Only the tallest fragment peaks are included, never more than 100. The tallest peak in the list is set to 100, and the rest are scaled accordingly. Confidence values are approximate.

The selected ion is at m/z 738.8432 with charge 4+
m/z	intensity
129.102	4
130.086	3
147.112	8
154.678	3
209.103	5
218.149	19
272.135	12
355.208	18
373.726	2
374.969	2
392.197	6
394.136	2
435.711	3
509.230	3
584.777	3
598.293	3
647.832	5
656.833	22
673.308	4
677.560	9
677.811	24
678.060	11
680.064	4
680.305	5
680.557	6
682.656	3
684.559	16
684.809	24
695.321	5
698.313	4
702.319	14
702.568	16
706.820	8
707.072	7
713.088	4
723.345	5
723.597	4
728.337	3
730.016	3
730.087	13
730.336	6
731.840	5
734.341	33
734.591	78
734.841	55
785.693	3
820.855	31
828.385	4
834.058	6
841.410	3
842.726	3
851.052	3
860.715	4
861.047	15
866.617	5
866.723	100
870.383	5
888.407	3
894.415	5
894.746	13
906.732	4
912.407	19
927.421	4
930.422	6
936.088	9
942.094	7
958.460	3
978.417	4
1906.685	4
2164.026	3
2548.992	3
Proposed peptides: {"RDGPSNRSPSNENNDVSERATAAGDHAK": 0.99}
PTMs: none; Formula: C115H186N44O48; Mass error: -1.0 ppm; Bonds covered: 15 of 27; Precursor neutral mass: 2951.344 Da
Peak labels: y1 = 147.112, y2 = 218.149, y3 = 355.208, y6 = 598.293, y9 = 841.410, y13^2 = 656.833, y16^2 = 828.385, y26^3 = 894.415, b2 = 272.135, b7^2 = 392.197, b8^2 = 435.711, b11^2 = 584.777, b14^3 = 509.230, b15^2 = 820.855, b16^2 = 870.383, b18^2 = 978.417, b20^3 = 728.337, b22^3 = 785.693, b25^3 = 866.723, b26^3 = 912.407, b27^3 = 936.088, y1-H2O = 129.102, y1-NH3 = 130.086, y13-H2O^2 = 647.832, p-H2O^4 = 734.341, p-NH3^4 = 734.591, int(HA) = 209.103, p-NH3^4 13C = 734.841, y26^3 13C = 894.746

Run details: The specimen is from Trichoplusia ni. Sample conditions: strain: High Five cells; material: purified recombinant human UBR4/KCMF1/CALM1 complex with copurified insect proteins; extract: HisTrap affinity and size-exclusion purification. The digestion used trypsin. Data were collected with HCD fragmentation on Orbitrap Exploris 480.